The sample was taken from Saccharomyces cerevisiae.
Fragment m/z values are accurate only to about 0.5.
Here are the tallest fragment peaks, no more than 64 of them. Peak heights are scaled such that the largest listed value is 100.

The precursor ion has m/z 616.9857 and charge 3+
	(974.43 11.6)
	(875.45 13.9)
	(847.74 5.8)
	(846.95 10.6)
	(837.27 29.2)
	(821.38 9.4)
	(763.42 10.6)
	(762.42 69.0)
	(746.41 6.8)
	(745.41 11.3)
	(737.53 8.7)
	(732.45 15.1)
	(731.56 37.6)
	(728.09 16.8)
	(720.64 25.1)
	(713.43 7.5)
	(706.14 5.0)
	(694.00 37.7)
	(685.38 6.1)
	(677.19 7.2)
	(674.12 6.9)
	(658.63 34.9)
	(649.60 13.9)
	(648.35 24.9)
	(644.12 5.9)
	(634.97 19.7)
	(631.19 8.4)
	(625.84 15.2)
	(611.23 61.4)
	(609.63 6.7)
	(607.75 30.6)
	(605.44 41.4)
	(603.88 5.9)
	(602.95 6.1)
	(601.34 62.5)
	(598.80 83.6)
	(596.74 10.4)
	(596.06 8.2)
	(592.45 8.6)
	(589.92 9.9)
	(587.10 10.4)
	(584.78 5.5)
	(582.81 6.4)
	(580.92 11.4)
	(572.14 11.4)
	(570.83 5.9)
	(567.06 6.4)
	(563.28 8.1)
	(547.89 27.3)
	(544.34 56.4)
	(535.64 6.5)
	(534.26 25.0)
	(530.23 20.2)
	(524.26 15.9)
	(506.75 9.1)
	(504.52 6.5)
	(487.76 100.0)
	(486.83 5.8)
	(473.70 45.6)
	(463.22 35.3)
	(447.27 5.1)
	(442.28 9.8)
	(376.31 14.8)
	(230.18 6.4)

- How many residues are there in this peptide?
  Length: 12 residues.

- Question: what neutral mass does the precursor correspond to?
  M = (m/z − 1.00728) × 3 = 1847.935 Da.

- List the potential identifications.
  (tmt)-GFENC(cam)HINNASK(tmt)
Confidence: firm

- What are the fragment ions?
  376.31 [y1 +K(tmt)], 463.22 [y2 +S], 534.26 [y3 +A], 648.35 [y4 +N], 762.42 [y5 +N], 875.45 [y6 +I], 506.75 [y7++ +H], 587.10 [y8++ +C(cam)], 563.28 [b3 +(tmt)-GFE], 677.19 [b4 +N], 837.27 [b5 +C(cam)], 974.43 [b6 +H], 487.76 [b6++], 544.34 [b7++ +I], 601.34 [b8++ +N], 658.63 [b9++ +N], 694.00 [b10++ +A], 737.53 [b11++ +S], 634.97 [y9-H2O++], 592.45 [b8-H2O++], 611.23 [precursor-H2O+++], 763.42 [y5 13C]